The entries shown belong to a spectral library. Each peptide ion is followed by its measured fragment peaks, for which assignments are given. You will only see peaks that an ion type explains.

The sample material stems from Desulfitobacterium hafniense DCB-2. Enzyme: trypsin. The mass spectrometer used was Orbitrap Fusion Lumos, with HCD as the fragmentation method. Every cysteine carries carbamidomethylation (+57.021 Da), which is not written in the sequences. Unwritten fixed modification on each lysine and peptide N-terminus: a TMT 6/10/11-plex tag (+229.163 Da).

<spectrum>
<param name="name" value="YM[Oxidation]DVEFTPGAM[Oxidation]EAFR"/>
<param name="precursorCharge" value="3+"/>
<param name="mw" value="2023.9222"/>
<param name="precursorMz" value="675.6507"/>
<mz>102.055 120.081 155.082 158.093 175.120 221.129 226.120 230.171 231.114 249.124 305.162 322.189 365.241 393.235 415.713 447.713 476.273 522.269 540.272 591.300 605.307 655.299 669.305 690.369 726.372 733.366 740.343 754.367 797.364 819.412 830.418 855.415 883.410 894.417 931.466 966.481 1002.484 1030.479 1078.535</mz>
<intensity>5 59 11 4 13 4 9 15 5 8 5 4 16 13 7 17 5 9 13 52 8 66 3 16 3 41 4 24 17 44 100 9 59 27 7 10 5 11 6</intensity>
<ann>"immonium E" "immonium F" "internal PG" "y1-NH3+" "y1+" "internal FT-CO" "internal PGA" "cleaved tag" "internal FT-H2O" "internal FT" "y2-NH3+" "y2+" "a1+" "b1+" "y8-CH4SO++" "y8++" "b2-CH4SO+" "y4+" "b2+" "b3-CH4SO+" "y5-CH4SO+" "b3+" "y5+" "b4-CH4SO+" "a4+" "y7-CH4SO+" "y6+" "b4+" "y7+" "b5-CH4SO+" "y8-CH4SO+" "a5+" "b5+" "y8+" "y9-CH4SO+" "b6-CH4SO+" "a6+" "b6+" "y10-CH4SO+"</ann>
</spectrum>
Probability: 99%